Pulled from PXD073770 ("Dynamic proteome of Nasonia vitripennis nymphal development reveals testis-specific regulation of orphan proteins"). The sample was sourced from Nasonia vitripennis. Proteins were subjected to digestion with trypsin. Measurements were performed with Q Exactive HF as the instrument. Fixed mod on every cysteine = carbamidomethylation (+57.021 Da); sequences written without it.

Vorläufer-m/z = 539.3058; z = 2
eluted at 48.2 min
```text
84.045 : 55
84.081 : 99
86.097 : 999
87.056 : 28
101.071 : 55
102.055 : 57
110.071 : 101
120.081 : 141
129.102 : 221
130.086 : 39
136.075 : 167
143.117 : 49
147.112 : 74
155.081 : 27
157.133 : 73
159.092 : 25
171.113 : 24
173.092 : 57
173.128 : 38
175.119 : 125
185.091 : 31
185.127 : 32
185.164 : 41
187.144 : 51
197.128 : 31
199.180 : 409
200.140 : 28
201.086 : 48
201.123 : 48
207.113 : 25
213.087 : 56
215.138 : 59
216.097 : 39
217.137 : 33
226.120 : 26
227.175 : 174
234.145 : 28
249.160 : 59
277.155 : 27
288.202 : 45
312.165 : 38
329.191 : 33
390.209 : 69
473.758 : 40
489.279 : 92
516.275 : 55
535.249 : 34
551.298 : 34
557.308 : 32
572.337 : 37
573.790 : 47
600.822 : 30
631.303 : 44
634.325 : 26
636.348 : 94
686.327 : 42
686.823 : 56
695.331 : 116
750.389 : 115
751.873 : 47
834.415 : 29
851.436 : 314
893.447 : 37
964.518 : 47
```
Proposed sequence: ILTNFVQSR
Match probability: 0.99
PTMs: none | Error: -0.7 ppm | Bonds covered: 7 of 8 | From protein: Vitellogenin domain-containing protein (A0A7M7GF21) | Organism: Nasonia vitripennis | Observed mass: 1076.597 Da
Labelled peaks:
ion	m/z
y1	175.12
y3	390.21
y4	489.28
y5	636.35
y6	750.39
y7	851.44
y8	964.52
b2	227.18
y7-NH3	834.42
y8-H2O++	473.76
a2	199.18
internal LT-CO	187.14
internal LT-H2O	197.13
internal LT	215.14
internal TN	216.10
Q-NH3 immonium	84.05
L/I immonium	86.10
N immonium	87.06
Q immonium	101.07
F immonium	120.08